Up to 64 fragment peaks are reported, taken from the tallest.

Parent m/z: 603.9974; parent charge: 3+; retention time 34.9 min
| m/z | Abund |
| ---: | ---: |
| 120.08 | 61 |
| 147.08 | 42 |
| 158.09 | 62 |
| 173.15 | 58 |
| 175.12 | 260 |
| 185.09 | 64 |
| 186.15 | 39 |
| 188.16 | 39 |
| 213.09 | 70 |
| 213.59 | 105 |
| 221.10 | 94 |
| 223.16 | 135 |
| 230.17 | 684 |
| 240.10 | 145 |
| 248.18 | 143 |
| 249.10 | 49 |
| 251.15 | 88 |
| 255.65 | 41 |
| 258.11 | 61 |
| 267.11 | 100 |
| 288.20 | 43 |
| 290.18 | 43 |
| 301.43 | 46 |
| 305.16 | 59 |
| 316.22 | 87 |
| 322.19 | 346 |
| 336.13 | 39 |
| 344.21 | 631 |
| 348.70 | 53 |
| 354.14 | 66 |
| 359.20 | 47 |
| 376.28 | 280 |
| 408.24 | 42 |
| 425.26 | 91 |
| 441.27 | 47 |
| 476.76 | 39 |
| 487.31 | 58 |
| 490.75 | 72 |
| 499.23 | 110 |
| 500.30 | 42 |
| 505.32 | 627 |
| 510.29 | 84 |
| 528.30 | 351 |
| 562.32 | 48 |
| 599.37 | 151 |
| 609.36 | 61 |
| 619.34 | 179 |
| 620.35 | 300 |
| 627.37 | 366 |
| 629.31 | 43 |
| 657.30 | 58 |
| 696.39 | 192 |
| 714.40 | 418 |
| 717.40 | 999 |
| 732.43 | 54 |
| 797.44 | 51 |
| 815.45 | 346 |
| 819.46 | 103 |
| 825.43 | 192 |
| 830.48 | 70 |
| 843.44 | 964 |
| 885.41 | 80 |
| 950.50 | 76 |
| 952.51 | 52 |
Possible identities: {"(+229.16)-NPSVSEHLPDEK(+229.16)": "99%"}
Modified residues: a TMT 6/10/11-plex tag on the N-terminus and a TMT 6/10/11-plex tag on K12; Formula: C73[13C]8H130N18[15N]2O26; Theoretical neutral mass: 1808.9674 Da; Precursor error: +1.6 ppm; Intensity explained: 74%; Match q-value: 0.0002; Precursor neutral mass: 1808.970 Da; Residues the ladder does not order: none
Fragment assignments: int(PS) 185.09, int(PD) 213.09, int(HL-CO) 223.16, intact tag 230.17, int(EH-H2O) 249.10, int(HL) 251.15, int(EH) 267.11, a1 316.22, int(SEH-H2O) 336.13, b1 344.21, int(SEH) 354.14, y4^2 359.20, y1 376.28, b2 441.27, y2-H2O 487.31, b7^2 490.75, a3 500.30, y2 505.32, b3-H2O 510.29, b3 528.30, a4 599.37, b4-H2O 609.36, y3 620.35, b4 627.37, b5-H2O 696.39, b5 714.40, y4 717.40, a6 815.45, b6-H2O 825.43, y5 830.48, b6 843.44

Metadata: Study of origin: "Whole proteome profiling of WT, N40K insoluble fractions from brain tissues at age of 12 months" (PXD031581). Taxonomy: Mus musculus. The sample: run type: fraction series; material: hippocampus; time: 12 months of age; extract: RIPA-insoluble fraction (8 M urea, 2% SDS); tmt mix: wild type and N40K transgenic; fraction: 28. Protease used: trypsin. Setup: Q Exactive HF, HCD.